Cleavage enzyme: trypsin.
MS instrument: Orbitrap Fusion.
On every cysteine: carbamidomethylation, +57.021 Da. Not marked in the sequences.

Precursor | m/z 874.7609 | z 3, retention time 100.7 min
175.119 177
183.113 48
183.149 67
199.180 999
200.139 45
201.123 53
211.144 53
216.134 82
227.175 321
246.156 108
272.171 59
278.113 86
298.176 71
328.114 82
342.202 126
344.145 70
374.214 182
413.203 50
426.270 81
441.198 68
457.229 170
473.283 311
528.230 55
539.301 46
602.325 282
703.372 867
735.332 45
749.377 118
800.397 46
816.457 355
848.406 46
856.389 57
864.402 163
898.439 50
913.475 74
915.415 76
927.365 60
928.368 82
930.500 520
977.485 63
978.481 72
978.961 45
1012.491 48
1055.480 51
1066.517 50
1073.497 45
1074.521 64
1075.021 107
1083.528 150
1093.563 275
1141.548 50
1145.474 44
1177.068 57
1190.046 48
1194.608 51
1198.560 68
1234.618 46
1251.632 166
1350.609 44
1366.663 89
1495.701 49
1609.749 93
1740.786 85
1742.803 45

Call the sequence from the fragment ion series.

The uncharged mass of the precursor at m/z 874.7609 (3+) is 2621.261 Da.

Here is the y series, read from the C-terminus and starting from water plus a proton (19.018):
y1 175.119: +156.101 = R
y2 246.156: +71.037 = A
y3 374.214: +128.058 = Q
y4 473.283: +99.069 = V
y5 602.325: +129.042 = E
y6 703.372: +101.047 = T
y7 816.457: +113.085 = L/I
y8 930.500: +114.043 = N
y9 1093.563: +163.063 = Y
y10 1194.608: +101.045 = T
y11 1251.632: +57.024 = G
y12 1366.663: +115.031 = D
y13 1495.701: +129.038 = E
y14 1609.749: +114.048 = N
y15 1740.786: +131.037 = M
From: last y ion; to: whole peptide (MH+); difference: 881.48 = a gap, not read here

b series, N-terminal residue first, counted from a proton (1.007):
b2 227.175: +226.168 = a mass that would fit L/I + L/I
b3 342.202: +115.027 = D
b4 457.229: +115.027 = D

From b 457.229, y 1740.786 and the neutral mass: 425.26 = a gap, not read here

Partial sequence: {226.168}DD{425.26}MNEDGTYNLTEVQAR. Read L as L or I.

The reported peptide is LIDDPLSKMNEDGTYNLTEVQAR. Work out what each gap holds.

LI accounts for the 226.168 gap (calc. 226.168).
PLSK accounts for the 425.26 gap (calc. 425.264).
Its calculated mass is 2621.264 Da, and the precursor gives 2621.261.

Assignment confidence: confident
Interpreted peaks:
ion	m/z
y1+	175.119
y2+	246.156
y3+	374.214
y4+	473.283
y5+	602.325
y6+	703.372
y7+	816.457
y8+	930.500
y9+	1093.563
y10+	1194.608
y11+	1251.632
y12+	1366.663
y13+	1495.701
y14+	1609.749
y15+	1740.786
y19++	1083.528
y21++	1198.560
b2+	227.175
b3+	342.202
b4+	457.229
y8-NH3+	913.475
y19-H2O++	1074.521
y19-NH3++	1075.021
y21-NH3++	1190.046
a2+	199.180
int LS-H2O	183.113
int PL-CO	183.149
int LS	201.123
int PL	211.144
int SK	216.134
int YN	278.113
int PLS	298.176
int DDP	328.114
int IDD	344.145
int DPLS	413.203
int PLSK	426.270
int IDDP	441.198